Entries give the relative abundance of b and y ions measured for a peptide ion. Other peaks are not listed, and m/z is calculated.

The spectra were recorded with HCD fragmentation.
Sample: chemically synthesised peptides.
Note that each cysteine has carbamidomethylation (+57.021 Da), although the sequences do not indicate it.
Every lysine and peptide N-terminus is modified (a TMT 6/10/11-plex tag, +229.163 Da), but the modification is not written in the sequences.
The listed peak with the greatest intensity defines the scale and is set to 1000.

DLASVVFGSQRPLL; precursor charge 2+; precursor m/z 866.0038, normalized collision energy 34
(342.239, 190) <y3>, (345.197, 1000) <b1>, (458.281, 550) <b2>, (529.318, 480) <b3>, (616.350, 490) <b4>,
(695.388, 910) <b11++>, (715.419, 420) <b5>, (770.452, 140) <y7>, (800.456, 130) <b13++>, (814.487, 510) <b6>,
(917.520, 350) <y8>, (961.556, 100) <b7>, (1016.589, 380) <y9>, (1018.577, 100) <b8>, (1115.657, 160) <y10>,
(1202.689, 390) <y11>, (1273.726, 500) <y12>, (1386.810, 400) <y13>

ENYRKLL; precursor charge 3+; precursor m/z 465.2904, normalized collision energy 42
(132.102, 240) <y1>, (245.186, 200) <y2>, (359.213, 520) <b1>, (396.714, 190) <b4++>, (473.256, 1000) <b2>,
(518.329, 130) <y6++>, (602.444, 260) <y3>, (636.319, 360) <b3>, (792.420, 230) <b4>

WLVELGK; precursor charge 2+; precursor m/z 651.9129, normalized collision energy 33
(376.276, 190) <y1>, (416.250, 1000) <b1>, (433.297, 600) <y2>, (529.334, 810) <b2>, (546.381, 610) <y3>,
(628.402, 580) <b3>, (675.424, 860) <y4>, (757.445, 510) <b4>, (774.492, 700) <y5>, (870.529, 210) <b5>,
(887.576, 630) <y6>, (927.550, 70) <b6>

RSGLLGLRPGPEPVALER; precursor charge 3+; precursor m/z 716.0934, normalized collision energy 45
(175.119, 1000) <y1>, (265.666, 30) <b3++>, (304.162, 70) <y2>, (322.208, 20) <b4++>, (342.706, 40) <y6++>,
(378.750, 30) <b5++>, (386.271, 130) <b1>, (407.261, 150) <b6++>, (417.246, 70) <y3>, (463.803, 60) <b7++>,
(488.283, 220) <y4>, (530.325, 50) <b3>, (541.853, 50) <b8++>, (587.351, 60) <y5>, (618.891, 30) <b10++>,
(643.409, 70) <b4>, (667.383, 110) <y12++>, (684.404, 670) <y6>, (695.894, 20) <y13++>, (731.938, 260) <b12++>,
(756.493, 40) <b5>, (780.465, 30) <b13++>, (813.514, 170) <b6>, (829.999, 60) <b14++>, (837.489, 20) <y16++>,
(865.517, 50) <b15++>, (881.005, 30) <y17++>, (910.499, 140) <y8>, (926.598, 130) <b7>, (967.521, 200) <y9>,
(986.581, 60) <b17++>, (1064.573, 480) <y10>

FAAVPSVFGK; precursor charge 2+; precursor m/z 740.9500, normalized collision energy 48
(376.276, 120) <y1>, (377.239, 570) <b1>, (433.297, 230) <y2>, (448.276, 1000) <b2>, (519.313, 900) <b3>,
(580.366, 180) <y3>, (618.381, 160) <b4>, (679.434, 40) <y4>, (766.466, 50) <y5>, (802.466, 20) <b6>,
(863.519, 150) <y6>